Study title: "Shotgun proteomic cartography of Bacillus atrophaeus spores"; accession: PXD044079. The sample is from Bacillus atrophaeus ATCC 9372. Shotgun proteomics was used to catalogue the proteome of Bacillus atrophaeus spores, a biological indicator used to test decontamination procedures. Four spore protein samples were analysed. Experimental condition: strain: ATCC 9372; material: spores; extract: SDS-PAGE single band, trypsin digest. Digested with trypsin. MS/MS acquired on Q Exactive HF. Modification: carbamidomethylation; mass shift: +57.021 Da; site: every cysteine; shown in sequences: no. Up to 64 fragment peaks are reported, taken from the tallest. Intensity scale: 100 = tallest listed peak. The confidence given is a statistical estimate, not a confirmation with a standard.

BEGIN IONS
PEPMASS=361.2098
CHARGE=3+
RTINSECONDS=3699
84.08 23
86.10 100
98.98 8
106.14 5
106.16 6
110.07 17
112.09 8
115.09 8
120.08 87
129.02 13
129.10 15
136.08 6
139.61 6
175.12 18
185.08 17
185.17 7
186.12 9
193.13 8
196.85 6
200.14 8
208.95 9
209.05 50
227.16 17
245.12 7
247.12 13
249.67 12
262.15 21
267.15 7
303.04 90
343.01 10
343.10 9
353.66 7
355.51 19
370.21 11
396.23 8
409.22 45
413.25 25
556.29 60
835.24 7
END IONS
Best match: AKNVLFFSR 0.99
Mods: none; Formula: C51H80N14O12; Intensity explained: 51%; Source protein: Beta sliding clamp (BATR1942_18620, A0ABM5M3C4); Location: 235-243; Protein's organism: Bacillus atrophaeus; Measured neutral mass: 1080.608 Da; Stretches of unproven order: A1-K2, N3-V4
Fragment matches: {"imm. L/I": 86.10, "imm. F": 120.08, "y4": 556.29, "y3": 409.22, "b4": 413.25, "imm. K-NH3": 84.08, "y2": 262.15, "y1": 175.12, "b2": 200.14, "imm. R-NH3": 112.09, "b4-NH3": 396.23, "y2-NH3": 245.12}